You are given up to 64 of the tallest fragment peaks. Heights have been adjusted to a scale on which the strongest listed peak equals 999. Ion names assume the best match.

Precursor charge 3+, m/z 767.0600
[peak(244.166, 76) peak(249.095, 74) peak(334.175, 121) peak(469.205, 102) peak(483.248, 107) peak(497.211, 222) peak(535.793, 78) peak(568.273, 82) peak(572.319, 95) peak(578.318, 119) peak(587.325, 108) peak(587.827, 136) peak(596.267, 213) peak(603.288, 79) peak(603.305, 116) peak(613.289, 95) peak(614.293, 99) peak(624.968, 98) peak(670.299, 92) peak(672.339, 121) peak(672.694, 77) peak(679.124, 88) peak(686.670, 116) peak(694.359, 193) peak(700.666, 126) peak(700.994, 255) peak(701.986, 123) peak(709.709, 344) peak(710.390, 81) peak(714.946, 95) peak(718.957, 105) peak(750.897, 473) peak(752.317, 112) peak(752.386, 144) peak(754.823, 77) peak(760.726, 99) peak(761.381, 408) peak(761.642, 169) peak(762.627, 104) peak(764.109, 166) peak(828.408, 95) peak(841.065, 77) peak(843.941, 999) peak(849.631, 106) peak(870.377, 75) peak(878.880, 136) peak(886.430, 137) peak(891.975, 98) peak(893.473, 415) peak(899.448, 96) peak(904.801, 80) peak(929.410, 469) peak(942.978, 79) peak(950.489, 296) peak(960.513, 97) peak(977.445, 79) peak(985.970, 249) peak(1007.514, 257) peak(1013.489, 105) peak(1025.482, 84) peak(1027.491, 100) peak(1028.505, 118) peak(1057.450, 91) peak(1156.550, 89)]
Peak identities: 244.166 y2 +PK, 572.319 y10++, 694.359 y12++ +DE, 750.897 y13++ +L, 843.941 y14++ +W, 893.473 y15++ +V, 950.489 y16++ +N, 1007.514 y17++ +N, 709.709 y18+++ +I, 613.289 b6, 1027.491 b9 +WLD, 1028.505 b18++, 596.267 b6-NH3, 761.381 prec-NH3+++
Peptide matches:
* GDINNVWLDEGKRPFWAGPK (probable, 90%)
Modified residues: none
Mass error: +1.6 ppm
Matched intensity: 41%
Bonds covered: 10 of 19
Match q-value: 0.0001
Neutral mass: 2298.158 Da
Residues the ladder does not order: G1-D2, G11-G18, P19-K20

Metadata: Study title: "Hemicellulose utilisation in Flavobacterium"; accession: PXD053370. The analysed material came from Flavobacterium sp. F52. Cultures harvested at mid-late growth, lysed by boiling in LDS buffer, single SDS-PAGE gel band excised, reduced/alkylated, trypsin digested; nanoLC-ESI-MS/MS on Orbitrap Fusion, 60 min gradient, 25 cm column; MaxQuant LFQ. Sample conditions: strain: DSM2064 (UW101); material: whole cells; medium: minimal A medium with glucose. Peptides were produced with trypsin as the protease. Spectrometer: Orbitrap Fusion.